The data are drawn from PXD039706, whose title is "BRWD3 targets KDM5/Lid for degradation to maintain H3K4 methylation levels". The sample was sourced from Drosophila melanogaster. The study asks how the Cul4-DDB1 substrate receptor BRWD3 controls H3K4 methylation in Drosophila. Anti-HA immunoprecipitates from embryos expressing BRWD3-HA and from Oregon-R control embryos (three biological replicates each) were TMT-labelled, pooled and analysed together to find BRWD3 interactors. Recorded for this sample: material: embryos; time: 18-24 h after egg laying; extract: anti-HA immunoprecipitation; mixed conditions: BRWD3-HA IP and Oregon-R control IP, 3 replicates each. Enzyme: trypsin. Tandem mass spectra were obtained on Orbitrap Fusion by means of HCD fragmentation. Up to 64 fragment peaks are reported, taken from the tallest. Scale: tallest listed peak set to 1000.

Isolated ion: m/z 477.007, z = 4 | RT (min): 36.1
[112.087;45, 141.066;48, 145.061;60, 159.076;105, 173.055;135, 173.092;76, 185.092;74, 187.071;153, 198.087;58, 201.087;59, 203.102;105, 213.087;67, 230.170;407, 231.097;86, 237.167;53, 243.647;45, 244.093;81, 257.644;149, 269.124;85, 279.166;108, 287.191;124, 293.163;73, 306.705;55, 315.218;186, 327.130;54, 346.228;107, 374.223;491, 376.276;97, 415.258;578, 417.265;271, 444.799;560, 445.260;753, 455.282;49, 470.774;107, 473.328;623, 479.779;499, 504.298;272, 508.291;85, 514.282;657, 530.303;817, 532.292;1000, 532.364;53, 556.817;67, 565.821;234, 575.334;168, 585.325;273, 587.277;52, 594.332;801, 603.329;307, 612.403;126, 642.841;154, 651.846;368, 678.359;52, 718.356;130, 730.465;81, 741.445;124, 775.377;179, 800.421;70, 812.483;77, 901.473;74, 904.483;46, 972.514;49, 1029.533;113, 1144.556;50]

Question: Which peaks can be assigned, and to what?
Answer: 112.087 imm R-NH3, 141.066 int(SA-H2O), 145.061 int(DG-CO), 159.076 int(SA), 173.055 int(DG), 173.092 int(AT), 187.071 int(AD), 201.087 int(EA), 203.102 int(TE-CO), 213.087 int(TE-H2O), 230.170 tag ion, 231.097 int(TE), 237.167 y2++, 244.093 int(ADG), 287.191 b1, 306.705 y3-NH3++, 315.218 y3++, 346.228 a2, 374.223 b2, 376.276 y1, 415.258 y5++, 417.265 a3, 445.260 b3, 470.774 y6-H2O++, 473.328 y2, 479.779 y6++, 504.298 a4, 514.282 b4-H2O, 530.303 y7++, 532.292 b4, 556.817 y8-H2O++, 565.821 y8++, 575.334 a5, 594.332 y9++, 603.329 b5, 612.403 y3-NH3, 642.841 y10-H2O++, 651.846 y10++, 678.359 y11-H2O++, 718.356 b6, 741.445 y4-NH3, 775.377 b7, 812.483 y5-NH3

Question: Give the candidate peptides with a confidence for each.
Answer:
  [+229.1629]-GSASADGATEAERPK[+229.1629] [99%]